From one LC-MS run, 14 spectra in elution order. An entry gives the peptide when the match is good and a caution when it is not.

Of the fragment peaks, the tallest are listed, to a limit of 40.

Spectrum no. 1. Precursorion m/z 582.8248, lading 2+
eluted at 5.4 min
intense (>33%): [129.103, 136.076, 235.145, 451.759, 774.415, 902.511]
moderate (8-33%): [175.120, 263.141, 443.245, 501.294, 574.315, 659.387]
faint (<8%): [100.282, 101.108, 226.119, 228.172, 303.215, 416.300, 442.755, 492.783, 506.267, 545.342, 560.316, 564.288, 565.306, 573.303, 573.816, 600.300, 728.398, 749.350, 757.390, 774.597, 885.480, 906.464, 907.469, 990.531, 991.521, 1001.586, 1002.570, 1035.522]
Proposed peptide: YVKDNELKR
Estimated confidence: 99%
Identified fragments: 175.12 is y1; 303.22 is y2; 416.30 is y3; 545.34 is y4; 659.39 is y5; 774.42 is y6; 902.51 is y7; 451.76 is y7^2; 1001.59 is y8; 501.29 is y8^2; 263.14 is b2; 506.27 is b4; 749.35 is b6; 990.53 is b8; 757.39 is y6-NH3; 885.48 is y7-NH3; 442.76 is y7-H2O^2; 443.25 is y7-NH3^2; 492.78 is y8-NH3^2; 235.15 is a2; 573.82 is parent-H2O^2; 574.32 is parent-NH3^2; 228.17 is internal-VK; 101.11 is K immonium; 136.08 is Y immonium

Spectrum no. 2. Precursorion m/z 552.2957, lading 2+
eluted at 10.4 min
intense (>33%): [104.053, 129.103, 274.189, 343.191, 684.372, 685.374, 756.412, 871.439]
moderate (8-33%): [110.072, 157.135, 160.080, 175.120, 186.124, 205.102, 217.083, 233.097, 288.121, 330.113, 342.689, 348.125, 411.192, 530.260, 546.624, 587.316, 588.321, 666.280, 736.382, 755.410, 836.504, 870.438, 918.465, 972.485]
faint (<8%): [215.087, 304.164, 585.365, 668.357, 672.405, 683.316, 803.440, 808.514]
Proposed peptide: GKDMSPEVLK
Estimated confidence: 90%
Identified fragments: 585.37 is y5; 672.41 is y6; 803.44 is y7; 918.47 is y8; 186.12 is b2; 129.10 is y1-H2O; 104.05 is M immonium
Looks chimeric with: MTDAPPTDVR, 2+, precursor 551.77. Ions: 175.12 is y1; 233.10 is b2; 274.19 is y2; 348.13 is b3; 587.32 is y5; 684.37 is y6; 755.41 is y7; 870.44 is y8

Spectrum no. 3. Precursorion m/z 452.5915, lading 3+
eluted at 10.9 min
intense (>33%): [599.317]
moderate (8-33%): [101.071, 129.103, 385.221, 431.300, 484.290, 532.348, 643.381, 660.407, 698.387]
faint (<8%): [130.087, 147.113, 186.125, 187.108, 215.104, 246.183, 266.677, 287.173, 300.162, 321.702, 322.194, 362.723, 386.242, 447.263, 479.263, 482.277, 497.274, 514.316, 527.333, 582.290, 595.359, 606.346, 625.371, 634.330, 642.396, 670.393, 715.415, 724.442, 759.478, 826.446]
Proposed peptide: RPEVLKIDEEK
Estimated confidence: 90%
Identified fragments: 147.11 is y1; 482.28 is b4; 595.36 is b5; 129.10 is y1-H2O; 130.09 is y1-NH3
Looks chimeric with: RIDVDVQTGKVK, 3+, precursor 453.27. Ions: 246.18 is y2; 385.22 is b3; 431.30 is y4; 484.29 is b4; 532.35 is y5; 599.32 is b5; 660.41 is y6; 698.39 is b6; 826.45 is b7

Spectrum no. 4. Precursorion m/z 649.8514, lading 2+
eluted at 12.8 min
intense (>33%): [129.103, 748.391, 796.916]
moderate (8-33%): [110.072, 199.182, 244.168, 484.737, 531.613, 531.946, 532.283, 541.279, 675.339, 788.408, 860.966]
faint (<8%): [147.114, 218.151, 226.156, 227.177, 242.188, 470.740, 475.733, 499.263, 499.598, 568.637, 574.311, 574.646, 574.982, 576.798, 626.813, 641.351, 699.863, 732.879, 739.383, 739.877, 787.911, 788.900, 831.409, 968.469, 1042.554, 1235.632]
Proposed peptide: RLEAEMTHLAK
Estimated confidence: 90%
Identified fragments: 147.11 is y1; 218.15 is y2; 831.41 is b7; 968.47 is b8; 484.74 is b8^2; 541.28 is b9^2; 576.80 is b10^2; 129.10 is y1-H2O; 475.73 is b8-H2O^2; 110.07 is H immonium

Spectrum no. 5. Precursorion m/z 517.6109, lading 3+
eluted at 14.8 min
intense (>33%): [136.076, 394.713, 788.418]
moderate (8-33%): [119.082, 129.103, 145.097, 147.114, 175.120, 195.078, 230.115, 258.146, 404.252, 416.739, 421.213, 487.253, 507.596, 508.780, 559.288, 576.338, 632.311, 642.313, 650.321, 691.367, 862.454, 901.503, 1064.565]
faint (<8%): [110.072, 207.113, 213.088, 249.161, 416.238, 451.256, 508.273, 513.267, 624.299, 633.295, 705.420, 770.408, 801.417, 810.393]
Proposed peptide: TQSGIYLPDTAKEK
Estimated confidence: 99%
Identified fragments: 147.11 is y1; 404.25 is y3; 576.34 is y5; 691.37 is y6; 788.42 is y7; 394.71 is y7^2; 901.50 is y8; 451.26 is y8^2; 1064.57 is y9; 230.12 is b2; 487.25 is b5; 650.32 is b6; 129.10 is y1-H2O; 258.15 is y2-H2O; 770.41 is y7-H2O; 213.09 is b2-NH3; 632.31 is b6-H2O; 633.30 is b6-NH3; 421.21 is internal-SGIY; 513.27 is internal-PDTAK; 642.31 is internal-PDTAKE; 136.08 is Y immonium

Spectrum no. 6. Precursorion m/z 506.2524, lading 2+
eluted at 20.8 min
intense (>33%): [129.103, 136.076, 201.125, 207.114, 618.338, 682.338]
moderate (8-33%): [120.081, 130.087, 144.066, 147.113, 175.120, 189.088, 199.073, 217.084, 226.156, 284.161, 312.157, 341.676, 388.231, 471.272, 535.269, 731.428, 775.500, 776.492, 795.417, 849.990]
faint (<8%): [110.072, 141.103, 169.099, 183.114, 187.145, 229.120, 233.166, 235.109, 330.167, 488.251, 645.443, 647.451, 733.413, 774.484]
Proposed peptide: DTIFM[Oxidation]NVR
Estimated confidence: 99%
Identified fragments: 175.12 is y1; 388.23 is y3; 535.27 is y4; 682.34 is y5; 341.68 is y5^2; 795.42 is y6; 217.08 is b2; 330.17 is b3; 471.27 is y4-CH4SO; 618.34 is y5-CH4SO; 731.43 is y6-CH4SO; 199.07 is b2-H2O; 312.16 is b3-H2O; 189.09 is a2; 120.08 is F immonium

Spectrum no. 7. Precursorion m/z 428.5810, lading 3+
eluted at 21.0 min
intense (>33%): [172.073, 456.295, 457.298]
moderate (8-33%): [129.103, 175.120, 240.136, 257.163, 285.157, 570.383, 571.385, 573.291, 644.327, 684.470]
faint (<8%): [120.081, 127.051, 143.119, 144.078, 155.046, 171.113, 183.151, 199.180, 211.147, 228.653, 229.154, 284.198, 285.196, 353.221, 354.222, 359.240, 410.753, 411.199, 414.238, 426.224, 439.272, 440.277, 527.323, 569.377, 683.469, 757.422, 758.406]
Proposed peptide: DKGILLAFNHR
Estimated confidence: 90%
Identified fragments: 175.12 is y1; 426.22 is y3; 573.29 is y4; 644.33 is y5; 757.42 is y6; 414.24 is b4; 527.32 is b5; 120.08 is F immonium
Looks chimeric with: GNLLPIAR, 2+, precursor 427.27. Ions: 172.07 is b2; 285.16 is b3; 359.24 is y3; 456.30 is y4; 569.38 is y5

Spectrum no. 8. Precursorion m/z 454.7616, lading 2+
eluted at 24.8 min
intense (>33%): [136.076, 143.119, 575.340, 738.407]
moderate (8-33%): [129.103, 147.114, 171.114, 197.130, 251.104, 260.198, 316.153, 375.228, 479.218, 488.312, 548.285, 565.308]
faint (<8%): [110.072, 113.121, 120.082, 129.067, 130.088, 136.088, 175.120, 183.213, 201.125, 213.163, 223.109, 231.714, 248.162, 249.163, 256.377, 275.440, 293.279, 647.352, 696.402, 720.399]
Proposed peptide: GLYSIDLK
Estimated confidence: 99%
Identified fragments: 147.11 is y1; 260.20 is y2; 375.23 is y3; 488.31 is y4; 575.34 is y5; 738.41 is y6; 171.11 is b2; 129.10 is y1-H2O; 130.09 is y1-NH3; 720.40 is y6-H2O; 143.12 is a2; 201.13 is internal-SI; 223.11 is internal-YS-CO; 251.10 is internal-YS; 316.15 is internal-SID; 479.22 is internal-YSID; 136.08 is Y immonium

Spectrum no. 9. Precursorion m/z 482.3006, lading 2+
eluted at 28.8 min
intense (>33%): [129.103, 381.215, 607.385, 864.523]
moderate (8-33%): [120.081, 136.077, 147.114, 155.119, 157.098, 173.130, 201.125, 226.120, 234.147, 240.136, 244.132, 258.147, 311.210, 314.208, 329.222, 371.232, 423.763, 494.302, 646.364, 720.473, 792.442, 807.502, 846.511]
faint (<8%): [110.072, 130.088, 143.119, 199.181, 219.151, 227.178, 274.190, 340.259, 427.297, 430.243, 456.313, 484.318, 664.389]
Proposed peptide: VGSILLFSK
Estimated confidence: 99%
Identified fragments: 147.11 is y1; 234.15 is y2; 381.22 is y3; 494.30 is y4; 607.39 is y5; 720.47 is y6; 807.50 is y7; 864.52 is y8; 157.10 is b2; 244.13 is b3; 130.09 is y1-NH3; 846.51 is y8-H2O; 423.76 is y8-H2O^2; 226.12 is b3-H2O; 129.10 is a2; 173.13 is internal-SI-CO; 199.18 is internal-IL-CO; 201.13 is internal-SI; 227.18 is internal-IL; 240.14 is internal-GSI-H2O; 258.15 is internal-GSI; 314.21 is internal-SIL; 340.26 is internal-ILL; 371.23 is internal-GSIL; 427.30 is internal-SILL; 120.08 is F immonium

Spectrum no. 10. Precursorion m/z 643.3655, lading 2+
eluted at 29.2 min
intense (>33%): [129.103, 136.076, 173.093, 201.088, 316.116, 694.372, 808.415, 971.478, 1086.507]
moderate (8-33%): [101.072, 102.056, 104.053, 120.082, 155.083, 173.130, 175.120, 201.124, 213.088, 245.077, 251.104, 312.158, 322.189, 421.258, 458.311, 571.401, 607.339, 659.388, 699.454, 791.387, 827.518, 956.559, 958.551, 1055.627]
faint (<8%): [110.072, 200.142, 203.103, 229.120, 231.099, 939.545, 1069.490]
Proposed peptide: ETVEQQLGLLR
Estimated confidence: 99%
Identified fragments: 175.12 is y1; 458.31 is y4; 571.40 is y5; 699.45 is y6; 827.52 is y7; 956.56 is y8; 1055.63 is y9; 231.10 is b2; 213.09 is b2-H2O; 312.16 is b3-H2O; 102.06 is a1; 203.10 is a2; 101.07 is Q immonium
Looks chimeric with: AEDYNSWVFR, 2+, precursor 643.80. Ions: 201.09 is b2; 316.12 is b3; 322.19 is y2; 421.26 is y3; 607.34 is y4; 694.37 is y5; 808.42 is y6; 971.48 is y7; 1086.51 is y8

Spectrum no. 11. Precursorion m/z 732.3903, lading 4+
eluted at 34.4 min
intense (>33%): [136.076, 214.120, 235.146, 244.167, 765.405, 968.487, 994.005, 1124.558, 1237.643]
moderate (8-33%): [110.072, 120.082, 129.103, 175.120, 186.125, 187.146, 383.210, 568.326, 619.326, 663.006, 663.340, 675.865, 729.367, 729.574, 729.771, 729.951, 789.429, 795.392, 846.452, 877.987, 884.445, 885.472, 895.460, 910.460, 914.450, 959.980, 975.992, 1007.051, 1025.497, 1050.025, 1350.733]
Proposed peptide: HGVIFSDGTPFNAEAVKVNIDRLSDPK
Estimated confidence: 60%
Identified fragments: 244.17 is y2; 1007.05 is y18^2; 914.45 is b9; 129.10 is y1-H2O; 795.39 is b8-H2O; 110.07 is H immonium; 120.08 is F immonium

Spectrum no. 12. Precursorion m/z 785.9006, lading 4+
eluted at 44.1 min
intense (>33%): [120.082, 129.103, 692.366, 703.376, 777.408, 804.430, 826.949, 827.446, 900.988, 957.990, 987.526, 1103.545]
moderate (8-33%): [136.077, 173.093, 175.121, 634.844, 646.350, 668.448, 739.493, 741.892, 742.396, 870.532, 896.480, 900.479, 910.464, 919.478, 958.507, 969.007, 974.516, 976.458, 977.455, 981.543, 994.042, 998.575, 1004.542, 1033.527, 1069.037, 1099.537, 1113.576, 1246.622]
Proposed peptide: TAEVELDEAHRLIMTQVEASLTGTGLEAR
Estimated confidence: 90%
Identified fragments: 175.12 is y1; 646.35 is y6; 703.38 is y7; 804.43 is y8; 1004.54 is y10; 173.09 is b2; 969.01 is b17^2; 1033.53 is b18^2; 1069.04 is b19^2; 900.48 is y9-NH3; 987.53 is y10-NH3; 910.46 is b16-H2O^2; 1103.55 is b20-H2O^2

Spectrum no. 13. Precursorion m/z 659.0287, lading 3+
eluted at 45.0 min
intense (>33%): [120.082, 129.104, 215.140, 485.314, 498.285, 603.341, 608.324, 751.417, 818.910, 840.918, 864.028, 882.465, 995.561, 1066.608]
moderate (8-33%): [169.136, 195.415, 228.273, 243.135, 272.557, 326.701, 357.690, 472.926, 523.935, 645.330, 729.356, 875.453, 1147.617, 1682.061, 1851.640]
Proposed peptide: EIGMAFLFAPLYHPALGK
Estimated confidence: 60%
Identified fragments: 485.31 is y5; 995.56 is y9; 498.29 is y9^2; 1066.61 is y10; 243.14 is b2; 129.10 is y1-H2O; 215.14 is a2; 608.32 is internal-PLYHP; 120.08 is F immonium

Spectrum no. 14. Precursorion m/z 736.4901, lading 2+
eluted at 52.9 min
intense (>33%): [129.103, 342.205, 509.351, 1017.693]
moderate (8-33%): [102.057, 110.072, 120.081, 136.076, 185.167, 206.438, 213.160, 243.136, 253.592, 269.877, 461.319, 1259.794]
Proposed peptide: VIELPPPLLVLLR
Estimated confidence: 90%
Identified fragments: 1017.69 is y9; 509.35 is y9^2; 1259.79 is y11; 213.16 is b2; 342.21 is b3; 185.17 is a2; 243.14 is internal-IE; 102.06 is E immonium

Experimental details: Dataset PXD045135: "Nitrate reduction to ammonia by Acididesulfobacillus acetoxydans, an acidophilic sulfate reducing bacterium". The origin of the sample is Acididesulfobacillus acetoxydans. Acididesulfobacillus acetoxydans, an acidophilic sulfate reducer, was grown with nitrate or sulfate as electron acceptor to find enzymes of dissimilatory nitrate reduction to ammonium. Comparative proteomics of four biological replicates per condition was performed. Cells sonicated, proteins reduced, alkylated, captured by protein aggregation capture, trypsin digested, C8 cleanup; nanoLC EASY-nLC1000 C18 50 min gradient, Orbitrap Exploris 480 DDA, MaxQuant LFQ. Enzymatic digestion was performed using trypsin. Recorded with HCD fragmentation (instrument: Orbitrap Exploris 480).